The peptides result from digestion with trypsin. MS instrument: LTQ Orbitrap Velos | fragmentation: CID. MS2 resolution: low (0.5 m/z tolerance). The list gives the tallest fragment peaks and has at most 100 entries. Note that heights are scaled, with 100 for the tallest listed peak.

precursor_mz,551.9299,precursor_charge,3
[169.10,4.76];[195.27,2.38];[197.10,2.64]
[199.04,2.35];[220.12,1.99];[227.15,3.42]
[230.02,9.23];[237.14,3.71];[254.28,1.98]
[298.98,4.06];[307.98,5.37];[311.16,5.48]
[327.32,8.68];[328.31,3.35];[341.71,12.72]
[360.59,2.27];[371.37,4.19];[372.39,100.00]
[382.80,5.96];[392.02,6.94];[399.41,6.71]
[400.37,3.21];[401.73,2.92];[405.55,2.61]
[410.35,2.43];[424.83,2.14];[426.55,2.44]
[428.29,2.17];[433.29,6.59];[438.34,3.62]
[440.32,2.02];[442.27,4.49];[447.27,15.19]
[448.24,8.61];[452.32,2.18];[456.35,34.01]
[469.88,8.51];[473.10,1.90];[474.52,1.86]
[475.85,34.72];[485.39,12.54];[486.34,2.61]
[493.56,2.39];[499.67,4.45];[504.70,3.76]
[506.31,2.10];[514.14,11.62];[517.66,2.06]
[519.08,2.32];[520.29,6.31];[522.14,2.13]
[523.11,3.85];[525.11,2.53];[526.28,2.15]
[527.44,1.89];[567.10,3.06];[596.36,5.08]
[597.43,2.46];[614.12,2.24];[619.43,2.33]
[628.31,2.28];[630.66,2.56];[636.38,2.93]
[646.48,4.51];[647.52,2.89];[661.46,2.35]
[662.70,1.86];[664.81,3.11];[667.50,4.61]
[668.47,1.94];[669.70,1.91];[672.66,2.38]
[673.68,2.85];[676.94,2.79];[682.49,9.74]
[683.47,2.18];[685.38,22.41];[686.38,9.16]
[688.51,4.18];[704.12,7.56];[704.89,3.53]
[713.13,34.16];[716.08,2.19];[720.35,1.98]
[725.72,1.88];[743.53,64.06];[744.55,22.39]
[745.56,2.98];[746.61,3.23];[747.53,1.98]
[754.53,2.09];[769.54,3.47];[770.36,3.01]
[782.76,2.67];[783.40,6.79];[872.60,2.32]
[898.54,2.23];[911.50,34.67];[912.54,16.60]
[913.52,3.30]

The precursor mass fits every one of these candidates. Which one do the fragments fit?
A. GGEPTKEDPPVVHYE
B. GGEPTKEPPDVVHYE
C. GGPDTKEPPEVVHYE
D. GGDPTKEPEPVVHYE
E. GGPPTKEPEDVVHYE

D = GGDPTKEPEPVVHYE. For the b and y ions, the match counts are 11 for A, 8 for B, 16 for C, 21 for D and 11 for E.

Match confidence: 99%
Ions assigned: 311.16 -> y2; 646.48 -> y5; 743.53 -> y6; 372.39 -> y6++; 872.60 -> y7; 485.39 -> y8++; 713.13 -> y12++; 475.85 -> y12+++; 514.14 -> y13+++; 230.02 -> b3; 327.32 -> b4; 428.29 -> b5; 685.38 -> b7; 911.50 -> b9; 456.35 -> b9++; 447.27 -> b9-H2O++; 686.38 -> b7 isotope; 744.55 -> y6 isotope; 912.54 -> b9 isotope